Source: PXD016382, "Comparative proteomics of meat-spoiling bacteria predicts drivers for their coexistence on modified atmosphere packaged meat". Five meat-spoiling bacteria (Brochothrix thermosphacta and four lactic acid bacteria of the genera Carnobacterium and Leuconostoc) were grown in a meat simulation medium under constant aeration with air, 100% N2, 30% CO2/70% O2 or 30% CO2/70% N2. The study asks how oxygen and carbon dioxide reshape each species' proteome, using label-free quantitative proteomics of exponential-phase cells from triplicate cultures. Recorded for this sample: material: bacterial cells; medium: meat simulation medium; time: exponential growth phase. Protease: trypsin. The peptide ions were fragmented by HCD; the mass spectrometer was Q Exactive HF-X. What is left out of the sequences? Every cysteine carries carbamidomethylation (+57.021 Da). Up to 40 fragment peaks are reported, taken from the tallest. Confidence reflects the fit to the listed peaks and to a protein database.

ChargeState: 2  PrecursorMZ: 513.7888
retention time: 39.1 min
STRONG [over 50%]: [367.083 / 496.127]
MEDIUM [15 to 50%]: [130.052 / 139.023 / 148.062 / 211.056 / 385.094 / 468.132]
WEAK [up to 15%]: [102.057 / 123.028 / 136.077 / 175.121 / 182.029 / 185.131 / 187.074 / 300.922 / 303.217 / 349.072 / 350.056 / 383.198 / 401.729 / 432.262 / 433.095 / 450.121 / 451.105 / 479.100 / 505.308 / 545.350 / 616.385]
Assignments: y1 = 175.121, y2 = 303.217, y3 = 432.262, y4 = 545.350, y5 = 616.385, y7^2 = 401.729, imm. E = 102.057
Ranked matches:
1) (pyro)-QIGEALEKR | 0.90
Modifications: cyclisation to pyroglutamate on the N-terminus | Formula: C44H75N13O15 | Monoisotopic mass: 1025.5506 Da | Error: +12.2 ppm | From protein: Ribosome assembly RNA-binding protein YhbY (yhbY, A0A2R8A1C4) | Location: 36-44 | Order taken from the database: Q1-I2, G3-E4